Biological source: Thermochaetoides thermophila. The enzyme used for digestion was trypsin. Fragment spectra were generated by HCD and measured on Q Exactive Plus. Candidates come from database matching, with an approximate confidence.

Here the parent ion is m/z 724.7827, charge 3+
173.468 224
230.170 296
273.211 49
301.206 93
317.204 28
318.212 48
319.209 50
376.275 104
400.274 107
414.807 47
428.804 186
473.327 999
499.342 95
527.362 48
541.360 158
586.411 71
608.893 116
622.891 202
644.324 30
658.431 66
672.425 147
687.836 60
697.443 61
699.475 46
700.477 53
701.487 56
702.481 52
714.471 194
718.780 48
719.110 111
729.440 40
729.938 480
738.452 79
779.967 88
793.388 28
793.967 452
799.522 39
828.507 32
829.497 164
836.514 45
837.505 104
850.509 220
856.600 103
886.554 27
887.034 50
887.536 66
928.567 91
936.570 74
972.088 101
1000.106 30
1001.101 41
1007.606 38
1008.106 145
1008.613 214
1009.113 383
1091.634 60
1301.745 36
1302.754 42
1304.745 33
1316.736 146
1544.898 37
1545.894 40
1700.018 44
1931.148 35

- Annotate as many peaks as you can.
  230.170 is tag ion; 273.211 is a(1); 301.206 is b(1); 376.275 is y(1); 400.274 is b(2); 428.804 is b(4)^2+; 473.327 is y(2); 499.342 is b(3); 541.360 is b(6)^2+; 586.411 is y(3); 622.891 is b(7)^2+; 672.425 is b(8)^2+; 697.443 is y(4)-17; 714.471 is y(4); 718.780 is parent-18^3+; 719.110 is parent-17^3+; 729.938 is b(9)^2+; 793.967 is b(10)^2+; 829.497 is y(5); 837.505 is y(10)^2+; 850.509 is b(11)^2+; 856.600 is b(4); 887.034 is y(11)^2+; 887.536 is y(11)^2+ M+1; 928.567 is y(6); 936.570 is y(12)^2+; 1091.634 is y(7); 1316.736 is y(9); 1700.018 is b(11)

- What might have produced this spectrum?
    [TMT6plex]-AVVK[TMT6plex]PQYVDQIPK[TMT6plex]: 99%